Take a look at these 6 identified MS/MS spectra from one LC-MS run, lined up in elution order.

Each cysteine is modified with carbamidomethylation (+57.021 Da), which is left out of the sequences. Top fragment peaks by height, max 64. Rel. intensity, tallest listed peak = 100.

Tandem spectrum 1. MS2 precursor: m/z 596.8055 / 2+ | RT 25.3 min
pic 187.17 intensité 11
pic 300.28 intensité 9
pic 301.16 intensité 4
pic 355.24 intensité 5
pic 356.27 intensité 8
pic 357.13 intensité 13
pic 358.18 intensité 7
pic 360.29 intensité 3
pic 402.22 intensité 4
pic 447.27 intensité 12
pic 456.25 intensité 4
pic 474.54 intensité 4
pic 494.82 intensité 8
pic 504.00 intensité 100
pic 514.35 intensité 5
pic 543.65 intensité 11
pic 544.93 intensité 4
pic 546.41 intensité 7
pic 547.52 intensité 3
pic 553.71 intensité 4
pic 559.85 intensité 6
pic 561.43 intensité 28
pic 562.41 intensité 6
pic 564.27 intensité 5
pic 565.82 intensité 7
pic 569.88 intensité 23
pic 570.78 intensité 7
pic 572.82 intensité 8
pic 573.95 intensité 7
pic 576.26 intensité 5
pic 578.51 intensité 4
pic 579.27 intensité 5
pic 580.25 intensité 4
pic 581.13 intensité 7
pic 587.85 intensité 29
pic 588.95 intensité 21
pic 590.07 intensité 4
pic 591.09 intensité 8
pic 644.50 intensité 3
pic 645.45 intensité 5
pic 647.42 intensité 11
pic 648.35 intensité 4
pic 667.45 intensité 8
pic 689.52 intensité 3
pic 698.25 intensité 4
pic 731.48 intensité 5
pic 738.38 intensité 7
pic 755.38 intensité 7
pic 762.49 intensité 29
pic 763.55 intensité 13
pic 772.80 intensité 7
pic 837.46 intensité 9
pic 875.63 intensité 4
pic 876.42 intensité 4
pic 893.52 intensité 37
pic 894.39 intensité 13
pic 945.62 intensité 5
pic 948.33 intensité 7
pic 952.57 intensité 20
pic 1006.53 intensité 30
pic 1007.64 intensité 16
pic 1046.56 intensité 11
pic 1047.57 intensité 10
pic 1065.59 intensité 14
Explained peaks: b2+ 187.17, b3+ 300.28, y3+ 447.27, y8-H2O++ 494.82, y8++ 504.00, precursor-H2O++ 587.85, y5+ or b6+ 647.42, y6+ 762.49, y6+ M+1 763.55, y7-NH3+ 876.42, y7+ 893.52, y7+ M+1 894.39, y8+ 1006.53, y8+ M+1 1007.64, b9+ 1046.56
Top candidate: SVLMDTVYHK
Confidence: 99%
Other candidates: none
Error: +0.5 ppm

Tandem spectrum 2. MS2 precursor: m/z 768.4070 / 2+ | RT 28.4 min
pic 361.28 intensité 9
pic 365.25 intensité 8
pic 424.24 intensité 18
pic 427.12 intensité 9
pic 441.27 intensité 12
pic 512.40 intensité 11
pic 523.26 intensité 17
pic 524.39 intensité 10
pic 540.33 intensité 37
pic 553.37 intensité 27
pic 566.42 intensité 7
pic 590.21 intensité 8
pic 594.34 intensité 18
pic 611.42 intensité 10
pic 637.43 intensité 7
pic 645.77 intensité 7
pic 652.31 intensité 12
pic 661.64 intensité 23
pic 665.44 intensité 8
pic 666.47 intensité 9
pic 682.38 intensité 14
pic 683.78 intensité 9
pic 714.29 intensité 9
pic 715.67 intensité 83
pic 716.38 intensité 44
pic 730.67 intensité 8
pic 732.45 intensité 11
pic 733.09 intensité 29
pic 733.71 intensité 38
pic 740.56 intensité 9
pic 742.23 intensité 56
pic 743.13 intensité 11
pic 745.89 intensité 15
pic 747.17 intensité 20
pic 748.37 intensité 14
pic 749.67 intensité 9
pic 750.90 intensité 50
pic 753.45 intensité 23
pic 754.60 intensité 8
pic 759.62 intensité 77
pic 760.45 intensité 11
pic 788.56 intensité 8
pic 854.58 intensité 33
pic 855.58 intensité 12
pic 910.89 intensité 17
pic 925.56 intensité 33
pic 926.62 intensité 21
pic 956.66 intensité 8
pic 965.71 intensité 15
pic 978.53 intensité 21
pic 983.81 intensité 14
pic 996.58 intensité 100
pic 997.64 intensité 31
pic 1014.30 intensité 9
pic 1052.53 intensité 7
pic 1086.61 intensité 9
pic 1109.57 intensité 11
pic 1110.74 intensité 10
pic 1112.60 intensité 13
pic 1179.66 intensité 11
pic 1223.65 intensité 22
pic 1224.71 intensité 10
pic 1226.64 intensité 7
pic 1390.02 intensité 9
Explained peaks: y3+ 424.24, a5+ 512.40, b5+ 540.33, y4+ 553.37, b6-NH3+ 594.34, b6+ 611.42, y5+ 652.31, b7-NH3+ 665.44, b7+ 682.38, y6+ 753.45, y6+ M+1 754.60, precursor-H2O++ 759.62, y7+ 854.58, y7+ M+1 855.58, y8+ 925.56, y8+ M+1 926.62, b10-H2O+ 965.71, y9-H2O+ 978.53, y9+ 996.58, y9+ M+1 997.64, y10+ 1109.57, y10+ M+1 1110.74, b11+ 1112.60, y11+ 1223.65, y11+ M+1 1224.71, b12+ 1226.64
Top candidate: VNVNIAATTVENYK
Confidence: 99%
Other candidates: none
Error: +0.2 ppm

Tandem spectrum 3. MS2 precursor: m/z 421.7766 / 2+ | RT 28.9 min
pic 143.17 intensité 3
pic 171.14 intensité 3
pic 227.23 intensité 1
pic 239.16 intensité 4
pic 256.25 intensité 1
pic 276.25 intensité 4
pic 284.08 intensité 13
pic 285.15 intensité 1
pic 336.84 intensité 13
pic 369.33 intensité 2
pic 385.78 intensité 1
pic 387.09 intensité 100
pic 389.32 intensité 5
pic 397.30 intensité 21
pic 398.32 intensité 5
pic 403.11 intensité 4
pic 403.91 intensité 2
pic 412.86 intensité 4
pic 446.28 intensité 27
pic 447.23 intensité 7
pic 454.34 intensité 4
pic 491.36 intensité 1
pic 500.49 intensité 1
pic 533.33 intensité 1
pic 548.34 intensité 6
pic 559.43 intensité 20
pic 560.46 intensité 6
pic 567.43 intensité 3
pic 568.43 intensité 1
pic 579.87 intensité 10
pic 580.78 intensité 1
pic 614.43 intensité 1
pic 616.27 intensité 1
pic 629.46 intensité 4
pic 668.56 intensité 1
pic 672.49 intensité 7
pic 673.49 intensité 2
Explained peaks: a2+ 143.17, b2+ 171.14, y2+ 276.25, b3+ 284.08, y6++ 336.84, a4+ 369.33, y3+ 389.32, b4+ 397.30, b4+ M+1 398.32, precursor-H2O++ 412.86, y4+ 446.28, y4+ M+1 447.23, b5+ 454.34, y5+ 559.43, y5+ M+1 560.46, b6+ 567.43, b6+ M+1 568.43, y6+ 672.49, y6+ M+1 673.49
Top candidate: GLIIGITR
Confidence: 99%
Other candidates: none
Error: +0.1 ppm

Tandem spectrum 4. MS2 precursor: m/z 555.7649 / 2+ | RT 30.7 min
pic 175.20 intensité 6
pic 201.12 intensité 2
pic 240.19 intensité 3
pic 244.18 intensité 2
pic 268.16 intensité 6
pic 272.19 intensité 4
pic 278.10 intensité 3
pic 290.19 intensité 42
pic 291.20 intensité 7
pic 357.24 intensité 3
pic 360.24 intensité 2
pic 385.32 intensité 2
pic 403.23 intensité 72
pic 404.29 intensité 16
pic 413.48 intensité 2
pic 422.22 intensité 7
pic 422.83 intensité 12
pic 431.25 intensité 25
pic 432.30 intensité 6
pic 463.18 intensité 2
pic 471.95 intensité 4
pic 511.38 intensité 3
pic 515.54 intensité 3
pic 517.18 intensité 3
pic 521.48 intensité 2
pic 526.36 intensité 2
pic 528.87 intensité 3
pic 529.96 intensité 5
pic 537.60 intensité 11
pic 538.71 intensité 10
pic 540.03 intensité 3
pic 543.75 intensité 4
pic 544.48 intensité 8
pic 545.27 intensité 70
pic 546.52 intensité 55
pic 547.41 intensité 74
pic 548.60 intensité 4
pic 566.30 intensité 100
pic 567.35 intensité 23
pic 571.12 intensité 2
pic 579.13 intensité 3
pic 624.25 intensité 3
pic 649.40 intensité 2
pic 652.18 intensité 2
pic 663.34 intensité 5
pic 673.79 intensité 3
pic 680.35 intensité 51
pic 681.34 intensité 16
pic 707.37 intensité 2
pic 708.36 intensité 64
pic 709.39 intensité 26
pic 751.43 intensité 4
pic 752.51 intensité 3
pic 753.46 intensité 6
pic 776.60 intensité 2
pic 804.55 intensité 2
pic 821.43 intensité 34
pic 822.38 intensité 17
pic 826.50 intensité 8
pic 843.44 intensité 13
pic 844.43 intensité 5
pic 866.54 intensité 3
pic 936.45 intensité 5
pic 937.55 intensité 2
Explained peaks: y1+ 175.20, a3+ 240.19, b3+ 268.16, y2-H2O+ 272.19, y2+ 290.19, y3+ 403.23, y3+ M+1 404.29, y6++ 422.22, b4+ 431.25, b4+ M+1 432.30, b5+ 545.27, y4+ 566.30, y4+ M+1 567.35, y5-NH3+ 663.34, y5+ 680.35, y5+ M+1 681.34, b6+ 708.36, b6+ M+1 709.39, b7+ 821.43, b7+ M+1 822.38, y6-NH3+ 826.50, y6+ 843.44, y6+ M+1 844.43, b8+ 936.45, b8+ M+1 937.55
Top candidate: [-17.0265]-QGVYNYIDR
Confidence: 99%
Other candidates: none
Error: +1.0 ppm

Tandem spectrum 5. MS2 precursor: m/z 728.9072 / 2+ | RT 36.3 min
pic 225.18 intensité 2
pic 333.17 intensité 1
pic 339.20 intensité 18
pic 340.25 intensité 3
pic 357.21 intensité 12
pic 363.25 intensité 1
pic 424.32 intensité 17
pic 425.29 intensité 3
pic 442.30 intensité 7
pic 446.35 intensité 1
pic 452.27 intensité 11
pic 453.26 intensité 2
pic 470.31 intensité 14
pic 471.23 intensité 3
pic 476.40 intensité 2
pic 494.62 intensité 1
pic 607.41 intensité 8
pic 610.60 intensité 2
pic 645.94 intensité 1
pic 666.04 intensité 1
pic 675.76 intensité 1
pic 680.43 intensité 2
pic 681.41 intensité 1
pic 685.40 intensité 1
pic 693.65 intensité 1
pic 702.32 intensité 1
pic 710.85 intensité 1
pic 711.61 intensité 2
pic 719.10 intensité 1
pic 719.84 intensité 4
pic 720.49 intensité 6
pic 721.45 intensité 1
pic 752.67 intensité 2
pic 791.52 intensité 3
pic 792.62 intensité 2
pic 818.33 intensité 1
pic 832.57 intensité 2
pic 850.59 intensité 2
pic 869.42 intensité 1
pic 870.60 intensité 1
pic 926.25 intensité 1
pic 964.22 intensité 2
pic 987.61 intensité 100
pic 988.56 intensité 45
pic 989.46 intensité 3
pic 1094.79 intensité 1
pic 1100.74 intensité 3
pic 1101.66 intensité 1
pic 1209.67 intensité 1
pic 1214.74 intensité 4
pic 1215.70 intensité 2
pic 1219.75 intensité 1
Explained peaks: b2-H2O+ 225.18, b3-H2O+ 339.20, b3+ 357.21, a4+ 442.30, b4-H2O+ 452.27, b4+ 470.31, b4+ M+1 471.23, y4+ 476.40, y5+ 607.41, precursor-H2O++ 719.84, y7+ 791.52, y7+ M+1 792.62, b8+ 850.59, y9+ 987.61, y9+ M+1 988.56, y10+ 1100.74, y10+ M+1 1101.66, y11+ 1214.74, y11+ M+1 1215.70
Top candidate: ELNIPVALMLDTK
Confidence: 99%
Other candidates: none
Error: -0.6 ppm

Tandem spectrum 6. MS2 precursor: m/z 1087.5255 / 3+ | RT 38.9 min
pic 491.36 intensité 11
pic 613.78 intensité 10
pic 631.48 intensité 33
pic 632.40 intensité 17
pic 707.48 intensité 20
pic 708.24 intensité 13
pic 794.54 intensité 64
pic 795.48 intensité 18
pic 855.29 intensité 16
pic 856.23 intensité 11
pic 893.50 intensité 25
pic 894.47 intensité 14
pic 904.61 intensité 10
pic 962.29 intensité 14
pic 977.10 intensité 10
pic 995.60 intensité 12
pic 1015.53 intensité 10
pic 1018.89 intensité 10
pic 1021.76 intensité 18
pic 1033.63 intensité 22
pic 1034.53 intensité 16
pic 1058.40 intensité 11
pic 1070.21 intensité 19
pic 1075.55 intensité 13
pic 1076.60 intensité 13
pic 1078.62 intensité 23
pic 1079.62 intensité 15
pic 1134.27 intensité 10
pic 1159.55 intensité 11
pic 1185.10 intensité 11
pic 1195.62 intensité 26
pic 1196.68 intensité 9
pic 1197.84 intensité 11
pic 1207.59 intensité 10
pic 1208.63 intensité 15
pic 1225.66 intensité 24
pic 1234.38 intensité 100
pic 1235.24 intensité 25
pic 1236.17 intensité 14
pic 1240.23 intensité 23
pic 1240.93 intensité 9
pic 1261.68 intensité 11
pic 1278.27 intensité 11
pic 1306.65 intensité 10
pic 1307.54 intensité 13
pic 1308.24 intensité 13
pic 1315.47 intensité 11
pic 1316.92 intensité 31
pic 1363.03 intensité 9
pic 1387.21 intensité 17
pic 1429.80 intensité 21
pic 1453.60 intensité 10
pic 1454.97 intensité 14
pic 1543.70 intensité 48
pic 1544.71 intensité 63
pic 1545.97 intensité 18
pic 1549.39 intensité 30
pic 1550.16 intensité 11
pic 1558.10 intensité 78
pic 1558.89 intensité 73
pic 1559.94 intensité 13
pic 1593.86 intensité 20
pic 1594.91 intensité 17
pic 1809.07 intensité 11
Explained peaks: y5+ 491.36, y7+ 707.48, y8+ 794.54, y8+ M+1 795.48, b16++ 855.29, y9+ 893.50, y9+ M+1 894.47, b17++ 904.61, b18++ 962.29, b9+ 995.60, b19++ 1018.89, y20++ 1033.63, y11+ 1078.62, y11+ M+1 1079.62, b11+ 1195.62, b11+ M+1 1196.68, y12-NH3+ 1208.63, y12+ 1225.66, b23++ 1234.38, b30++ 1558.10, b15+ 1593.86, b15+ M+1 1594.91
Top candidate: SISAIDNFM[+15.9949]SINNAVDVDLFGQVSSESSGIK
Confidence: 90%
Other candidates: none
Error: -0.2 ppm

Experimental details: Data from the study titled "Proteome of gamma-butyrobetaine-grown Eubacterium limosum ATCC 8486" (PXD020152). In terms of species, the sample is from Eubacterium limosum. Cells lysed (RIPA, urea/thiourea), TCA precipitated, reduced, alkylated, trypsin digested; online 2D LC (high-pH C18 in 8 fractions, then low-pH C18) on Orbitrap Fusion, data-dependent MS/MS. Sample conditions: strain: ATCC 8486; genome: CP019962.1; material: cells; treatment: gamma-butyrobetaine as growth substrate; dose: 50 mM; medium: defined anaerobic low salt medium. Peptides were generated by digestion with trypsin. Source instrument: Orbitrap Fusion. Fragment m/z values are accurate only to about 0.5.